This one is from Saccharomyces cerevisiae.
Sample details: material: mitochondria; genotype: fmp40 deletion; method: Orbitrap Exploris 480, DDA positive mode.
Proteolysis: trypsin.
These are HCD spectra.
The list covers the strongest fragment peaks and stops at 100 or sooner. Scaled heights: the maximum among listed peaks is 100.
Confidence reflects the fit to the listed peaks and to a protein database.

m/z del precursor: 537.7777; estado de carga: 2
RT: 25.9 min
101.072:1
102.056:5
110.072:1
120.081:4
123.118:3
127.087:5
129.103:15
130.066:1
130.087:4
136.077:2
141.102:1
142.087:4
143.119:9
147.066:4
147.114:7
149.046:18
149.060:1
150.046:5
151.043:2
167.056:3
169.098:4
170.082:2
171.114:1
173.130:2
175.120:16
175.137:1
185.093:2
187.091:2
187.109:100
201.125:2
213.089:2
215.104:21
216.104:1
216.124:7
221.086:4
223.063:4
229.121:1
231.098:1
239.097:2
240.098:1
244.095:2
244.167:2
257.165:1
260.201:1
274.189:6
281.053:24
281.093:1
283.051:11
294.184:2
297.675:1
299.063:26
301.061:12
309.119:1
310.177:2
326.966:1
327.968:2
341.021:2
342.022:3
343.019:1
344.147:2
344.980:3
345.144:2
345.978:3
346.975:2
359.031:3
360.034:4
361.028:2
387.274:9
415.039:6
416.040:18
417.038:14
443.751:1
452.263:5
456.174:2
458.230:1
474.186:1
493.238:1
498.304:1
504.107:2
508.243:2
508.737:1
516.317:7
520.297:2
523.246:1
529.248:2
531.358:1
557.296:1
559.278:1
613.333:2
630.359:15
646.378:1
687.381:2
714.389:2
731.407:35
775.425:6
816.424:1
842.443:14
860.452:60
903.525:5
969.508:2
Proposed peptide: DVETNELVR (confidence 99%)
Mods: none | Molecular formula: C44H75N13O18 | Precursor mass error: +5.2 ppm | Matched intensity: 50% | Backbone bonds with an ion: 7 of 8 | Protein match: Glycerol-3-phosphate dehydrogenase, mitochondrial (GUT2, P32191) | Residues: 266-274 | Organism: Saccharomyces cerevisiae
Marked peaks:
| m/z | ion |
|---|---|
| 102.056 | imm E |
| 175.120 | y1 |
| 187.109 | a2 |
| 201.125 | internal-VE-CO |
| 213.089 | internal-ET-H2O |
| 215.104 | b2 |
| 216.104 | b2 isotope |
| 229.121 | internal-VE |
| 231.098 | internal-ET |
| 244.095 | internal-NE |
| 257.165 | y2-NH3 |
| 274.189 | y2 |
| 344.147 | b3 |
| 345.144 | internal-ETN |
| 387.274 | y3 |
| 458.230 | internal-TNEL |
| 474.186 | internal-ETNE |
| 498.304 | y4-H2O |
| 516.317 | y4 |
| 613.333 | y5-NH3 |
| 630.359 | y5 |
| 731.407 | y6 |
| 842.443 | y7-H2O |
| 860.452 | y7 |